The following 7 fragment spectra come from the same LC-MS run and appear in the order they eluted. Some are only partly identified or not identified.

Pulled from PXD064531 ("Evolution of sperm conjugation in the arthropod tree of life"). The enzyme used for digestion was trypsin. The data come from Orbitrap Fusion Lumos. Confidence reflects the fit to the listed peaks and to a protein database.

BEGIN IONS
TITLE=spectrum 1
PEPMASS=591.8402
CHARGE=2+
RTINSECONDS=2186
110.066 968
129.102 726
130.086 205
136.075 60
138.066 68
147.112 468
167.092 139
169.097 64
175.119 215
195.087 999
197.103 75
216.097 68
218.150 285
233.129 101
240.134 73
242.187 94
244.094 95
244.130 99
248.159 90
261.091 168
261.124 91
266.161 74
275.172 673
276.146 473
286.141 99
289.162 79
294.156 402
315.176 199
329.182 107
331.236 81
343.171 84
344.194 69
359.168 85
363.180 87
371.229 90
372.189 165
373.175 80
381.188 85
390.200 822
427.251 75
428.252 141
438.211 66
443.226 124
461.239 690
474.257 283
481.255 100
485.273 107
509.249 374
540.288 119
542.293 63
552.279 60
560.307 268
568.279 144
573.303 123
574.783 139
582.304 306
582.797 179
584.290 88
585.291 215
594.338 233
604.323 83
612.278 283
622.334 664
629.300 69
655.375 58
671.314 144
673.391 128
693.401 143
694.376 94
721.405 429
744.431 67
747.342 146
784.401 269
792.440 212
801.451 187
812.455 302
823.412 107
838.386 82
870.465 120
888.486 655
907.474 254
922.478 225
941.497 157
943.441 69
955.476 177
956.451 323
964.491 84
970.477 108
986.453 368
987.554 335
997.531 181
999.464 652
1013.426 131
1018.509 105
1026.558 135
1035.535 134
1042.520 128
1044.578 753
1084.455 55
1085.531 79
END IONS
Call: LKEPIQPETK [low, 50%] or anything else [low, 50%]
Neutral mass: 1181.666 Da
Interpreted peaks: 129.102: y1-18, 130.086: y1-17, 147.112: y1, 242.187: b2, 248.159: y2, 371.229: b3, 474.257: y4, 585.291: y5-17, 812.455: y7, 941.497: y8

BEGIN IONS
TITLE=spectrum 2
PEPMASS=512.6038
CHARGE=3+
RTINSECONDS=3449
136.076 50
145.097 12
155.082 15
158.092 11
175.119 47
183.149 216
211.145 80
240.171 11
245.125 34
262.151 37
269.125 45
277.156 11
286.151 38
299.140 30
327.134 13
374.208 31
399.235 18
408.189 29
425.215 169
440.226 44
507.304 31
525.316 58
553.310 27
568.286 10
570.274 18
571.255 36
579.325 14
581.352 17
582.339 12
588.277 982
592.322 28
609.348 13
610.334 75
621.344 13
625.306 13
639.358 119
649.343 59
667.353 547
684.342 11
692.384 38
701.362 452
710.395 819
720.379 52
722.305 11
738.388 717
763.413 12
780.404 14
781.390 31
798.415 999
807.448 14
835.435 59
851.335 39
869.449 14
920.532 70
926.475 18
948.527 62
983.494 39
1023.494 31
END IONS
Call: unknown
Neutral mass: 1534.790 Da

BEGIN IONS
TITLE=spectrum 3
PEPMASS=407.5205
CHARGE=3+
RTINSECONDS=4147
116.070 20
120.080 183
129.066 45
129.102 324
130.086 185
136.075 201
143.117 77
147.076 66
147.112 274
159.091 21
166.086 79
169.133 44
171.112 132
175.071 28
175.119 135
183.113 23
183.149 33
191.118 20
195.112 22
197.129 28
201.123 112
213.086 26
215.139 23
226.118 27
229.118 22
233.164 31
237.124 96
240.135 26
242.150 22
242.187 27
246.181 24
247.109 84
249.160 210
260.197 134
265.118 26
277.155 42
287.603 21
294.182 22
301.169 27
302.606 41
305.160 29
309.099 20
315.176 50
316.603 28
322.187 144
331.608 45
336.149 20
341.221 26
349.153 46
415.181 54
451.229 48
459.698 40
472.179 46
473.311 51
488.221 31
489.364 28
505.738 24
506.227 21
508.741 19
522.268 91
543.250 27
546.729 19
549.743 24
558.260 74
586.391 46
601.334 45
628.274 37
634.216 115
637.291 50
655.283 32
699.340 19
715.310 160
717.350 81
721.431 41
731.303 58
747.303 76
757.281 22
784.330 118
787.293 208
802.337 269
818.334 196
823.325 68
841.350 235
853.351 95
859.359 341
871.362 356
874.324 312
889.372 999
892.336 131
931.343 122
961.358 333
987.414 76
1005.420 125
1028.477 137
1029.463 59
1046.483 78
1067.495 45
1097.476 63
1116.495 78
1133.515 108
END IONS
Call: no reliable match
Neutral mass: 1219.540 Da

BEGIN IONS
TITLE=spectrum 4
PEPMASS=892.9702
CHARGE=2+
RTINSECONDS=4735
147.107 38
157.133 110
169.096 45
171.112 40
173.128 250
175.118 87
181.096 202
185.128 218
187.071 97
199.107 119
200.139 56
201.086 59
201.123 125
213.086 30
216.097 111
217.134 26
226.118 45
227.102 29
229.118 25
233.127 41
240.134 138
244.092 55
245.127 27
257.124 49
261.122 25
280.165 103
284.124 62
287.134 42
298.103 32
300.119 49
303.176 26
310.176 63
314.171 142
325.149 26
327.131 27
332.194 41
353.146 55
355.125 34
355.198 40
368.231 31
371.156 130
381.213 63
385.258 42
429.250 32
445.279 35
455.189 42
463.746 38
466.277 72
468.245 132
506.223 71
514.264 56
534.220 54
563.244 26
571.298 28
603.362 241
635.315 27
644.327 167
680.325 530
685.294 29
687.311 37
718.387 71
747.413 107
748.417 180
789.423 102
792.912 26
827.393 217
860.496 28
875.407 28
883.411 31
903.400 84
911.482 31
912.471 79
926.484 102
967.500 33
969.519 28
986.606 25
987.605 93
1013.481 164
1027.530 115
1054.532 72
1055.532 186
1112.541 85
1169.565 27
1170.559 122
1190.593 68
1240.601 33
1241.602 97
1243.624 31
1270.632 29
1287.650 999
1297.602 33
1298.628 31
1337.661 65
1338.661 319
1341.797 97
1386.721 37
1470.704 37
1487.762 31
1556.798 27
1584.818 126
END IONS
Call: no reliable match
Neutral mass: 1783.926 Da
A peptide near this m/z would explain some peaks: LAEMPADSGYPAYLGAR, charge 2, m/z 891.43; its peaks: 175.118: y1, 185.128: b2, 303.176: y3, 314.171: b3, 747.413: y7, 967.500: y9, 1054.532: y10, 1169.565: y11, 1240.601: y12

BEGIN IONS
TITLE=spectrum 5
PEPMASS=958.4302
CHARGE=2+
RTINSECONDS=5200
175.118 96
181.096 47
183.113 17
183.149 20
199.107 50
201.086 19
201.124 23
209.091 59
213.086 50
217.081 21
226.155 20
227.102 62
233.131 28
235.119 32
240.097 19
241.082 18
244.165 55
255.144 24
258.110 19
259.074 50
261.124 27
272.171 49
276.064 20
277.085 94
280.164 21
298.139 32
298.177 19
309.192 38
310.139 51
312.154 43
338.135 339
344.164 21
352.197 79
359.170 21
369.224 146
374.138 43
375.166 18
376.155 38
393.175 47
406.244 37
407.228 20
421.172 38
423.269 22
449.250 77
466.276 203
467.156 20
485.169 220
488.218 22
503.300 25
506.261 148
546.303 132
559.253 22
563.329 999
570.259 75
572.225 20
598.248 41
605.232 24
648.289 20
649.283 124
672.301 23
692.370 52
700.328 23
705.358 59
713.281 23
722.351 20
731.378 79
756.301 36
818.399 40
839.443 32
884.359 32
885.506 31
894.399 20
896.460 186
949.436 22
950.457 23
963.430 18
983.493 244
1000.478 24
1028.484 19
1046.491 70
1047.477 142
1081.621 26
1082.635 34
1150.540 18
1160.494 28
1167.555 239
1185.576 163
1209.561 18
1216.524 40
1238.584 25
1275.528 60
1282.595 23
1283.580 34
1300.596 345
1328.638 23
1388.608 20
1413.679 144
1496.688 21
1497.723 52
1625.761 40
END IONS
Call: unidentified
Neutral mass: 1914.846 Da

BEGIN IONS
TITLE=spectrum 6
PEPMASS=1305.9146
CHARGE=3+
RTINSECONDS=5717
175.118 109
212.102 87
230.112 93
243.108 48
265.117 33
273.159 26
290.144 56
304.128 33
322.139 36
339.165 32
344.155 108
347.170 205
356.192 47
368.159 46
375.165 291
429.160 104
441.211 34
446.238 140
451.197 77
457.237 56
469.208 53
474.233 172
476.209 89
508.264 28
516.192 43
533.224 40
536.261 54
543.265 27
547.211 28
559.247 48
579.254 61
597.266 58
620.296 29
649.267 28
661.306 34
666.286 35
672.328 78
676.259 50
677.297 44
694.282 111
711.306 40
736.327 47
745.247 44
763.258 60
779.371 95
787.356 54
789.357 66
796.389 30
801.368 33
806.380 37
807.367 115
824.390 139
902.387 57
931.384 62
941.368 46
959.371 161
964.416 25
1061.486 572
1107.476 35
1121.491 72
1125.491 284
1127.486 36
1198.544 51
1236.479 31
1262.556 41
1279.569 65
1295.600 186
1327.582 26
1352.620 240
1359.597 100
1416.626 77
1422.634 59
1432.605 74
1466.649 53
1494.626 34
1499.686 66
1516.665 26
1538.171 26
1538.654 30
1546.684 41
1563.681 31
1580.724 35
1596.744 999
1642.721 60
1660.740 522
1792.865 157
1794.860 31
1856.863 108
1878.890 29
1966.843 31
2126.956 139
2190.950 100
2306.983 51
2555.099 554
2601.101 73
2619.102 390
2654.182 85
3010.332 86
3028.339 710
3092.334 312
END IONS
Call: no peptide assigned
Neutral mass: 3914.722 Da

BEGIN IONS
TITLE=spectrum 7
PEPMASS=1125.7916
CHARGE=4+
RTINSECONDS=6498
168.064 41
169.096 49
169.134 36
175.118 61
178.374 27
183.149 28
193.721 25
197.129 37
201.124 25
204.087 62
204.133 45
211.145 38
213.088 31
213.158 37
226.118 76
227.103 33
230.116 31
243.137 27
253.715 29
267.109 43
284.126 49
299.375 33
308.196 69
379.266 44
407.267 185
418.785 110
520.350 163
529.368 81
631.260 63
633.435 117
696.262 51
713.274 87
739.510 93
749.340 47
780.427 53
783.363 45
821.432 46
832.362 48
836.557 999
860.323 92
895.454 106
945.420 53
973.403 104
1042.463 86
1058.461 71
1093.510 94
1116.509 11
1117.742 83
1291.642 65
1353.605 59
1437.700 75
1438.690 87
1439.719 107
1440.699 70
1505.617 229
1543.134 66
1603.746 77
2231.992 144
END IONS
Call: no peptide assigned
Neutral mass: 4499.137 Da